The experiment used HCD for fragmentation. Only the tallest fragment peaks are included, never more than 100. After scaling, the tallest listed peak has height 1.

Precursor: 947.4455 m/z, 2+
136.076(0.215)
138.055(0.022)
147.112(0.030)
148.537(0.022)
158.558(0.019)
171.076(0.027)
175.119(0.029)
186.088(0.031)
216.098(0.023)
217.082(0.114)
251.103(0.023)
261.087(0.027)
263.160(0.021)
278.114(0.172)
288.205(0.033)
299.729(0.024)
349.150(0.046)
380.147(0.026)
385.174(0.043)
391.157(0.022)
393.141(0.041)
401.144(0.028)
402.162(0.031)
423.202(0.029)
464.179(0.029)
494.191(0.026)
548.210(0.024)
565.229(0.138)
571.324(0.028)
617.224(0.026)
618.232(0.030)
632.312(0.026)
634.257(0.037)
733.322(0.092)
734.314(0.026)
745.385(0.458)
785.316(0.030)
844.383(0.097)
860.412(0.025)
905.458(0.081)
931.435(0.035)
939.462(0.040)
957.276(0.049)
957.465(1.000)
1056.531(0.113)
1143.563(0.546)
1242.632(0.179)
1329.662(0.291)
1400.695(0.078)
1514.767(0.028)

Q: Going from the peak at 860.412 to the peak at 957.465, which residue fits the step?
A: A difference of 97.053 is observed; it matches proline (P), residue mass 97.053.

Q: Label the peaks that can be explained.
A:
m/z 957.47: y(9)
m/z 1143.56: y(11)
m/z 745.39: y(7)
m/z 1329.66: y(13)
m/z 136.08: Y immonium
m/z 1242.63: y(12)
m/z 278.11: YN internal
m/z 565.23: b(5)
m/z 217.08: b(2)
m/z 1056.53: y(10)
m/z 733.32: b(7)-H2O
m/z 1400.70: y(14)
m/z 349.15: YNA internal
m/z 393.14: DYN internal
m/z 939.46: y(9)-H2O
m/z 634.26: b(6)-H2O
m/z 288.21: y(2)
m/z 186.09: NA internal
m/z 464.18: DYNA internal
m/z 571.32: y(5)
m/z 1514.77: y(15)
m/z 734.31: b(7)-NH3
m/z 494.19: b(4)
m/z 380.15: b(3)
m/z 860.41: y(8)

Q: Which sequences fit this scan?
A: TDYNASVSVPDSSGPERI [0.99]

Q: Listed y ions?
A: y2, y5, y7, y8, y9, y10, y11, y12, y13, y14 and y15.

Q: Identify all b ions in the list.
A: b2, b3, b4 and b5.